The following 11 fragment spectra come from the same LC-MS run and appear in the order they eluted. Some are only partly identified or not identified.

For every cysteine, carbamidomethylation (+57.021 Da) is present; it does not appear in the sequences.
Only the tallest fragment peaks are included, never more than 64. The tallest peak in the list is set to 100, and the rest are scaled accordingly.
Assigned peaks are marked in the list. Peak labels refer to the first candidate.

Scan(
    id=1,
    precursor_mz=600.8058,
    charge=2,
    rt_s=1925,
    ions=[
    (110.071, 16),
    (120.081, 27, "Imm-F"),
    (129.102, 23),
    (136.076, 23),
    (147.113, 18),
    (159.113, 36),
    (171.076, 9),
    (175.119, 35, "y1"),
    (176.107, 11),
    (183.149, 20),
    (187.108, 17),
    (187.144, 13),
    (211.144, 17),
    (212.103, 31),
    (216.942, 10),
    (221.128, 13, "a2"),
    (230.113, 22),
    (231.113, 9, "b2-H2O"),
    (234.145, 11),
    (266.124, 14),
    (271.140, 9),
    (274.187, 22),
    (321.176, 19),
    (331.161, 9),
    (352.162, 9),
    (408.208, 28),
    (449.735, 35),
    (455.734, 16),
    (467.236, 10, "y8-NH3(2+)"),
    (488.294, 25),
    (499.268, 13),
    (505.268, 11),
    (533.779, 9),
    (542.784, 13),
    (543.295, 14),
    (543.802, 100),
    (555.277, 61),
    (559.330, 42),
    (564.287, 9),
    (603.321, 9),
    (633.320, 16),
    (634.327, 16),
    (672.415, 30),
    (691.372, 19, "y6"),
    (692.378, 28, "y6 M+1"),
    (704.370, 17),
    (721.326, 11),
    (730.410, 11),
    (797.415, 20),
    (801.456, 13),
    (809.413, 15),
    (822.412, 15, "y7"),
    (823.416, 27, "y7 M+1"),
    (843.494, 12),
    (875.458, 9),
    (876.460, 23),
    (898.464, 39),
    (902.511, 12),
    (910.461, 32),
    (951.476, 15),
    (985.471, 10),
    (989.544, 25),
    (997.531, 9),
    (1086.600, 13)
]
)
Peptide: FTQMSTVQTR with an M+2 precursor
How sure: low, 50%
Could also be: nothing close

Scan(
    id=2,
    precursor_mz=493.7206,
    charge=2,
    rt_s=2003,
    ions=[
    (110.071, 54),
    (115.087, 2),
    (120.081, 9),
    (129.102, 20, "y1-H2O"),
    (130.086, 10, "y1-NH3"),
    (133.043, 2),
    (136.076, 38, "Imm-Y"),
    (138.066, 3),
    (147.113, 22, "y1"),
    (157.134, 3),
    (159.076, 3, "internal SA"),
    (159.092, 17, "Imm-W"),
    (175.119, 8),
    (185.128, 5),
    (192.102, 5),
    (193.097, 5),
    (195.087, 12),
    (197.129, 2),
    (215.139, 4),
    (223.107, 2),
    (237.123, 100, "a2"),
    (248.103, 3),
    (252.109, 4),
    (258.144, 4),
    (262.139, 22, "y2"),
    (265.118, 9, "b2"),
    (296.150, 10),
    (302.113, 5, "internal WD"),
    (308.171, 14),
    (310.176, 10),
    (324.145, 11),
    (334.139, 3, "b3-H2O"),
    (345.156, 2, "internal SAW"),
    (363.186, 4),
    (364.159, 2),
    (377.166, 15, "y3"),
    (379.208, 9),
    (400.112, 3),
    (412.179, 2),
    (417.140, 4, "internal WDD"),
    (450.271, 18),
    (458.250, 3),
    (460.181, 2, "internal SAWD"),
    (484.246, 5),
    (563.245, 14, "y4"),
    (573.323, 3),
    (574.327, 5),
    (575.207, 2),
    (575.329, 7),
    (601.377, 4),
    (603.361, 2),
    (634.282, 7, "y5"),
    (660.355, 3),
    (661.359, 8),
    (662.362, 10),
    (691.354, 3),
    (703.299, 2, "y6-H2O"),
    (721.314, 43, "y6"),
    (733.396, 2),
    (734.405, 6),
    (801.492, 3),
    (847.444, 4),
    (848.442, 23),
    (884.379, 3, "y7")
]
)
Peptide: TYSAWDDK with an M+1 precursor
How sure: very high, 99%
Could also be: nothing close
Monoisotopic mass: 984.4189 Da

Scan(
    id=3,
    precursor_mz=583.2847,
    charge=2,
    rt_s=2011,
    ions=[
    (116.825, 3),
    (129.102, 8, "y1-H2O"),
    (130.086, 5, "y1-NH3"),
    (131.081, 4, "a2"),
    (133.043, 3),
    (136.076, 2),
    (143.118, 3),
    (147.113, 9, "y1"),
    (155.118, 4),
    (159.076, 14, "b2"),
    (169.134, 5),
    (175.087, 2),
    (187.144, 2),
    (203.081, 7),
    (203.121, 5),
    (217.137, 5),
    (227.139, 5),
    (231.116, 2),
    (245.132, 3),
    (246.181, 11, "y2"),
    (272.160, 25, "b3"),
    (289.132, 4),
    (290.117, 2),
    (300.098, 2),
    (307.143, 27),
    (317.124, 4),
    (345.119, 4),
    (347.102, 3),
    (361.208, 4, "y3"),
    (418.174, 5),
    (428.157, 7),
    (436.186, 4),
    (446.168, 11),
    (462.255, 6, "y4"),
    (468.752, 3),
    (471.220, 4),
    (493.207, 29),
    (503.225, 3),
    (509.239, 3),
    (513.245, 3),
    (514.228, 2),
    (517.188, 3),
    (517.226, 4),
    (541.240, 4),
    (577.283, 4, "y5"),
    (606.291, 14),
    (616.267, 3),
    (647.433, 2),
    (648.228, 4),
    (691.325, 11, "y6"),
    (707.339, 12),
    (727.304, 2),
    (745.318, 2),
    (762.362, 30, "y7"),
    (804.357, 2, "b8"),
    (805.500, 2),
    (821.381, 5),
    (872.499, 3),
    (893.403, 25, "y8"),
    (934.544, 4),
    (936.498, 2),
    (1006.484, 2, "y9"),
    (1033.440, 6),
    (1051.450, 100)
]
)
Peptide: TGLMANDTDVK with an M+1 precursor
How sure: very high, 99%
Could also be: nothing close
Monoisotopic mass: 1163.5492 Da

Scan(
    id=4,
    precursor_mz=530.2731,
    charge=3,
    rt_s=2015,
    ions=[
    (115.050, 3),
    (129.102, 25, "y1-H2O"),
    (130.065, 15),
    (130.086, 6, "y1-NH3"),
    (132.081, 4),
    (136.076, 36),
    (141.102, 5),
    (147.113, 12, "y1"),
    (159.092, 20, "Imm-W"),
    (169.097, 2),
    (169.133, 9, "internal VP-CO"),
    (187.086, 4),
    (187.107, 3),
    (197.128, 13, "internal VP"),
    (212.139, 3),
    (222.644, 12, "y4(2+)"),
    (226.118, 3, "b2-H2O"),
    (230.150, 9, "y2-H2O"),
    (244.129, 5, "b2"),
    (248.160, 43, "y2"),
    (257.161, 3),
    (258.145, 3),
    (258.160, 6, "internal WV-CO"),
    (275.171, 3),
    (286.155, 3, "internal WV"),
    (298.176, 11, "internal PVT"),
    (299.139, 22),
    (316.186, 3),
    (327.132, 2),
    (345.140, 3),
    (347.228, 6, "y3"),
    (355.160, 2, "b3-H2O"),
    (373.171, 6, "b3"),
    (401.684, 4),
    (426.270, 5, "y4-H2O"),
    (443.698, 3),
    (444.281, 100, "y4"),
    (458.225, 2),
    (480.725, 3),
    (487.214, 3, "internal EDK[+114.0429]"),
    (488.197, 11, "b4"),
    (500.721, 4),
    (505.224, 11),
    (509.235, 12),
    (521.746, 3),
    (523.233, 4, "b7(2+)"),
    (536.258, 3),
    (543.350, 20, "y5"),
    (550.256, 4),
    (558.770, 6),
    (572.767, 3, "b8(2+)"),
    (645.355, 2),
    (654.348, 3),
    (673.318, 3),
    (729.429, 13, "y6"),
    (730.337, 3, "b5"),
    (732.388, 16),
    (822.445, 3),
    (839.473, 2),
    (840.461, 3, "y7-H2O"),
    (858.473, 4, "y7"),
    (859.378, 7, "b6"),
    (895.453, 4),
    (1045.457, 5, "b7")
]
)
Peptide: KDEDK[+114.0429]EWVPVTK with an M+1 precursor
How sure: very high, 99%
Could also be: nothing close
Monoisotopic mass: 1586.7940 Da

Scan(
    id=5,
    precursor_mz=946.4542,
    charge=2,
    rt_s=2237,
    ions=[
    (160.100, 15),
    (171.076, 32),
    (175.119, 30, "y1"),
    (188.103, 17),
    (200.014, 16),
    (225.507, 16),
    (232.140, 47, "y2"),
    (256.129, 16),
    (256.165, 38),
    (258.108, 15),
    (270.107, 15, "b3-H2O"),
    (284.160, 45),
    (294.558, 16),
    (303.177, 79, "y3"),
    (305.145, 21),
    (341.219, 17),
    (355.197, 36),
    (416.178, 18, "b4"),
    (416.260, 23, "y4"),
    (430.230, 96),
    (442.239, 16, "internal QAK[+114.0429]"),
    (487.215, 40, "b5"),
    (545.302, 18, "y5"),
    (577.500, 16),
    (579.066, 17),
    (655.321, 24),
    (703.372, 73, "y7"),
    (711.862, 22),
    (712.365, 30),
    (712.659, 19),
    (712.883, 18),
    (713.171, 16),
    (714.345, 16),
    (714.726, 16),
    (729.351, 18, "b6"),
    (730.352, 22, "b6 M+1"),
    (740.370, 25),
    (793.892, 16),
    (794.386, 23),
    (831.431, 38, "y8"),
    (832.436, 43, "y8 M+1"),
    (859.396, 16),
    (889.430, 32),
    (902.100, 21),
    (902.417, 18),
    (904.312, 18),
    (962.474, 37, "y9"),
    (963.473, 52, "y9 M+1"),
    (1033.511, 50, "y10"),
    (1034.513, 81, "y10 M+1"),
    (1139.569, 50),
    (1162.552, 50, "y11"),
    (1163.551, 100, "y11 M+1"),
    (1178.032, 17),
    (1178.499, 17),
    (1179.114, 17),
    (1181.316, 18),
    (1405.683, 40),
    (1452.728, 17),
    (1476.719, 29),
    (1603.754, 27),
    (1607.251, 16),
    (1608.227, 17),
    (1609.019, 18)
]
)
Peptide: ASEQAK[+114.0429]EAMQGTEIAGR with an M+1 precursor
How sure: very high, 99%
Could also be: nothing close
Monoisotopic mass: 1889.8901 Da

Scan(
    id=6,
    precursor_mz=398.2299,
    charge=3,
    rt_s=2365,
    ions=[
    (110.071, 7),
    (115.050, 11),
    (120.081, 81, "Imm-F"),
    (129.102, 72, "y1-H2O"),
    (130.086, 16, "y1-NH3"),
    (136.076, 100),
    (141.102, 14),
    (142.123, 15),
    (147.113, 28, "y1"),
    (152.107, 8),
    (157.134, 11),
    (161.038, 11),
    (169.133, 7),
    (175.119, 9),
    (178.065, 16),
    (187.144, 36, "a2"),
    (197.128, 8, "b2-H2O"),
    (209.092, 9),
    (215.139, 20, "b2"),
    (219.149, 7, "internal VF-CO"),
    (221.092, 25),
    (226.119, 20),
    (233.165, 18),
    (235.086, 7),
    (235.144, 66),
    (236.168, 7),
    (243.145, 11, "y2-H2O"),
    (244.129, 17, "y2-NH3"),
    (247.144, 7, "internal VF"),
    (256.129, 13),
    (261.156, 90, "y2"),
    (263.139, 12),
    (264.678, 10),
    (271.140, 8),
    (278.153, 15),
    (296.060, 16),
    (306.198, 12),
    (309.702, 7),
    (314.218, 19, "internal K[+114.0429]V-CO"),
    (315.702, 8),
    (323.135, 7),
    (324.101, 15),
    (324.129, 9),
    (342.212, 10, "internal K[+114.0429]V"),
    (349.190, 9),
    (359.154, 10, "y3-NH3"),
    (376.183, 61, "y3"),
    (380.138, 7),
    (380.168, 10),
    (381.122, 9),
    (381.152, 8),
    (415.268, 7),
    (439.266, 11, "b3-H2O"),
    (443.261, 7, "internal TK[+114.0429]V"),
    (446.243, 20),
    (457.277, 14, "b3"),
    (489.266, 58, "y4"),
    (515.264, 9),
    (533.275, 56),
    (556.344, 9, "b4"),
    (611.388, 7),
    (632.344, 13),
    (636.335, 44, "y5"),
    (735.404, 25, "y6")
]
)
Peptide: LTK[+114.0429]VFLDNK with an M+1 precursor
How sure: very high, 99%
Could also be: nothing close
Monoisotopic mass: 1190.6659 Da

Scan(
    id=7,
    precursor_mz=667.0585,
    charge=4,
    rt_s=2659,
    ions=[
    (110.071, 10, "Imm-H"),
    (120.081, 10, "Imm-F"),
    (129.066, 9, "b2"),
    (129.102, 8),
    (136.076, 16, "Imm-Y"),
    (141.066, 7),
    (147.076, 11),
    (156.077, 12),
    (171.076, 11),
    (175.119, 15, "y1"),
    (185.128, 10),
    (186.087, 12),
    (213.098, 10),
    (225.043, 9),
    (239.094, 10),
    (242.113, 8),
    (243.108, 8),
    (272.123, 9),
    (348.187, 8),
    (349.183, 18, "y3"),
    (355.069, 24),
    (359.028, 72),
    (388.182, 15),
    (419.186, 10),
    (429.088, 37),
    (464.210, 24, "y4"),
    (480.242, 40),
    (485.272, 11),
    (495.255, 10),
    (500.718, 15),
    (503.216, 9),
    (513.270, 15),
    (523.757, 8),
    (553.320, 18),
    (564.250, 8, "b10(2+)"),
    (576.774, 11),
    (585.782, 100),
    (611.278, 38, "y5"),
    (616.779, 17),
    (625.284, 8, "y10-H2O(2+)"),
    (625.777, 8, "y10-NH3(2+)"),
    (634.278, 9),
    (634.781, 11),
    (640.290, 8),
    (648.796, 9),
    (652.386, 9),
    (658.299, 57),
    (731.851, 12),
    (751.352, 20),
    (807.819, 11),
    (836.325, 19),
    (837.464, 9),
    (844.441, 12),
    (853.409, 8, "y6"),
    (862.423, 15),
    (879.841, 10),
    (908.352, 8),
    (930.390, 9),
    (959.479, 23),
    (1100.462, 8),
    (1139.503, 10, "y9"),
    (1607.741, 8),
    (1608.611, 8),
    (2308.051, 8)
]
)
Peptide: AGDTVHM[+15.9949]HYVGTLQN[+0.9840]GNK[+114.0429]FDSSR
How sure: moderate, 80%
Could also be: AGDTVHM[+15.9949]HYVGTLQNGN[+0.9840]K[+114.0429]FDSSR, very low, 10%

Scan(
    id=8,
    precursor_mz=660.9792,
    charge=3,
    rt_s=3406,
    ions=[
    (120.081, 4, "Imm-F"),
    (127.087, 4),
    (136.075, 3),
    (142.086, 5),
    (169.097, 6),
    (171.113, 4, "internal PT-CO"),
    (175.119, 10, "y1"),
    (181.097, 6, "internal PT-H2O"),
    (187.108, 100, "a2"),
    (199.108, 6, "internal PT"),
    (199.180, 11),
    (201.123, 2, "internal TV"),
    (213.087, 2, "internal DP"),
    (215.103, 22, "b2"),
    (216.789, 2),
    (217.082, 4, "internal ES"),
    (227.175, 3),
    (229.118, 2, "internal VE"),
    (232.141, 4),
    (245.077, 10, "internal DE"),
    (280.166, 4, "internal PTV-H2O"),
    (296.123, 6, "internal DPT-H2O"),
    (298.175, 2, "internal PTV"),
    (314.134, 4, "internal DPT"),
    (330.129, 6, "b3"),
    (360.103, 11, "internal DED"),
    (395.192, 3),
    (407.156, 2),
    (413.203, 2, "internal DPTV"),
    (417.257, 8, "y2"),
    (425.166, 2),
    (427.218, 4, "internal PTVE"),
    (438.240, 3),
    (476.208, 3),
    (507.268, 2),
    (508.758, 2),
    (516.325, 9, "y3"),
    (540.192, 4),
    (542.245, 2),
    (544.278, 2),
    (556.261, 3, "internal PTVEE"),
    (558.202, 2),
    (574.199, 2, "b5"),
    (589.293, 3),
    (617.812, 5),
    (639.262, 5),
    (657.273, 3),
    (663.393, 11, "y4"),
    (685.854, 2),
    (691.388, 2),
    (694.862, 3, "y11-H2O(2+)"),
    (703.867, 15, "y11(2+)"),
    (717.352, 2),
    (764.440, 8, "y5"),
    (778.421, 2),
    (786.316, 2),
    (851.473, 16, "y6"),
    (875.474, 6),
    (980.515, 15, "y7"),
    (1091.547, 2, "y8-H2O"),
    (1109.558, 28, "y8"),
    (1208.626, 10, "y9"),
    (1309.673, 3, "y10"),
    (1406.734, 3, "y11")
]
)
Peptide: DVDEDPTVEESTFVK[+114.0429]R with an M+1 precursor
How sure: very high, 99%
Could also be: nothing close
Monoisotopic mass: 1978.9120 Da

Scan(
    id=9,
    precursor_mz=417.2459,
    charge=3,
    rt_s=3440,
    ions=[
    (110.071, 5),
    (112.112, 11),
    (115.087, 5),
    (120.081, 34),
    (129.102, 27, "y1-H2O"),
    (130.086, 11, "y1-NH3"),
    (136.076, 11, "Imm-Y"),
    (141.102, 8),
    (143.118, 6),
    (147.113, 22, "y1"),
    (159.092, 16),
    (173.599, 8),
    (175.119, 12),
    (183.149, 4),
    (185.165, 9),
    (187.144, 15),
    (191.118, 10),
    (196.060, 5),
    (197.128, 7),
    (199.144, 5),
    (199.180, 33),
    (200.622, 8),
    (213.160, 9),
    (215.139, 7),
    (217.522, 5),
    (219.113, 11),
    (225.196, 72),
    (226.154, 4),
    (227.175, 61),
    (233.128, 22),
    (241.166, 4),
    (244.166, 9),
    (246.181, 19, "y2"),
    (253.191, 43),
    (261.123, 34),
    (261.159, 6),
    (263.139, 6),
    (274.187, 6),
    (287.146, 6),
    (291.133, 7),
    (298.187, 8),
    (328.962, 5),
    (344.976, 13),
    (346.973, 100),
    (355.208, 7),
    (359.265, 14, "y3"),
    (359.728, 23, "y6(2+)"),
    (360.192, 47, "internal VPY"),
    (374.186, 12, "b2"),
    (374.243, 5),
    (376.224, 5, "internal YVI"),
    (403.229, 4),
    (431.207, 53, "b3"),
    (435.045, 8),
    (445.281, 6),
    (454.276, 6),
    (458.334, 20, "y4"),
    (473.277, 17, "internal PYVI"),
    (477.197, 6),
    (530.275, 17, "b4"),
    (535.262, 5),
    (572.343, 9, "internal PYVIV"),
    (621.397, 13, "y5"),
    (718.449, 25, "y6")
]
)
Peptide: K[+114.0429]MGVPYVIVK with an M+2 precursor
How sure: very high, 99%
Could also be: nothing close
Monoisotopic mass: 1246.7108 Da

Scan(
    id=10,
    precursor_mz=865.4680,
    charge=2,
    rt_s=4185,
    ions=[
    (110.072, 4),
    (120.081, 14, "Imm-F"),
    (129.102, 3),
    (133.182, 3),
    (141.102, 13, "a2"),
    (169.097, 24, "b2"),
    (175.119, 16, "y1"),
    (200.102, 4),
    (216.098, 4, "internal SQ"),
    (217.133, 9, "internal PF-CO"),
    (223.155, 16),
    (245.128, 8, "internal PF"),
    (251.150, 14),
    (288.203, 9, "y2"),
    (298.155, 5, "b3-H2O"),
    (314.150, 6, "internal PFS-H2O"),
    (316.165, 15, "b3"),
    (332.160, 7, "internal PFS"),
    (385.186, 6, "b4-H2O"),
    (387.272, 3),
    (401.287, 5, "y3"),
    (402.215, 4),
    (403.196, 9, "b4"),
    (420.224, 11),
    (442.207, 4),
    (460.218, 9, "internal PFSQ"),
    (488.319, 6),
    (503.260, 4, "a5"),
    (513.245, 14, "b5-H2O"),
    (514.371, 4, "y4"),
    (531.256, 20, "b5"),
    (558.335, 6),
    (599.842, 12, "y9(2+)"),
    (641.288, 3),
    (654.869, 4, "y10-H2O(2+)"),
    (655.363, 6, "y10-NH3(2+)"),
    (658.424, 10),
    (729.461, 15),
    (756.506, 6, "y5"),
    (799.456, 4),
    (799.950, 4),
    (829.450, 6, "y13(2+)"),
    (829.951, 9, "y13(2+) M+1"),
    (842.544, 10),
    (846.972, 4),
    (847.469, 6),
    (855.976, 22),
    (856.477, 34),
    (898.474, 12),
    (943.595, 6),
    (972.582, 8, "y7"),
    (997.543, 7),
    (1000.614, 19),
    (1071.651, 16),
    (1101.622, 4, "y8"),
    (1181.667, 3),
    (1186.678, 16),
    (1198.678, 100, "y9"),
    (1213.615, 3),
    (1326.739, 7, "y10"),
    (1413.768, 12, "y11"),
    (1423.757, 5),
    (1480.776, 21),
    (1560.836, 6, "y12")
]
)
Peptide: APFSQPESEK[+114.0429]LLLR with an M+1 precursor
How sure: very high, 99%
Could also be: nothing close
Monoisotopic mass: 1727.9206 Da

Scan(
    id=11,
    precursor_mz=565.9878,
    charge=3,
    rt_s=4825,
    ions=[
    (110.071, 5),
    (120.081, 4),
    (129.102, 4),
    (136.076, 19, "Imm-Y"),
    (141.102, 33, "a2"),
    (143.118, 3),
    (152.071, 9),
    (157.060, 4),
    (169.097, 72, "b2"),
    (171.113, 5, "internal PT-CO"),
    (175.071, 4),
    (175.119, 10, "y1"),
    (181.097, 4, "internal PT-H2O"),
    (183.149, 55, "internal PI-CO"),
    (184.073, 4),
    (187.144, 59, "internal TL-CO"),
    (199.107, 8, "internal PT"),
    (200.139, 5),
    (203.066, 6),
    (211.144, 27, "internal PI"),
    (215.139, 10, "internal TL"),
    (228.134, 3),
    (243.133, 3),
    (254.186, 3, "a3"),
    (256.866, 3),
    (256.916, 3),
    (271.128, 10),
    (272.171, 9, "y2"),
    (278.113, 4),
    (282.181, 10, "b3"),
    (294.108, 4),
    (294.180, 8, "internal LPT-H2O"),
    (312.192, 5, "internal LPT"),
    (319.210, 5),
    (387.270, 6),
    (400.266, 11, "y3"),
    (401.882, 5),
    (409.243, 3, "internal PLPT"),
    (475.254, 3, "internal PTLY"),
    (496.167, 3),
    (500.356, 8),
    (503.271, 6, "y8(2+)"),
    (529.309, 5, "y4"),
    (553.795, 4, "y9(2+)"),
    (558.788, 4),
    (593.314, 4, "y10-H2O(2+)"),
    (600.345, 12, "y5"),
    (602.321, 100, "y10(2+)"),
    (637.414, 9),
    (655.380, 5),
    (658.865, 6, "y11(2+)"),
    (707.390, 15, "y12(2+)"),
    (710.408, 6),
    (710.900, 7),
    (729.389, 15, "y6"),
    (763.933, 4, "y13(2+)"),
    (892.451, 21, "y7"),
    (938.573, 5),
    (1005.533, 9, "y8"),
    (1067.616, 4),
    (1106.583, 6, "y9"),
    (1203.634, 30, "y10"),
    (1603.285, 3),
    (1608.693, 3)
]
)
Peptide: APIPLPTLYEAEKPR with an M+1 precursor
How sure: very high, 99%
Could also be: nothing close
Monoisotopic mass: 1693.9403 Da

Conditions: Material from Phaffia rhodozyma was analysed. Proteins were extracted from 12 h cultures in urea buffer, alkylated with iodoacetamide, digested with trypsin and desalted on C18. K-ε-GG peptides were enriched by antibody. Analysis used nanoLC C18 on a Q Exactive HF-X in positive mode, DDA top20 with HCD. Enzymatic digestion was performed using trypsin. Fragmentation: HCD; instrument: Q Exactive HF-X.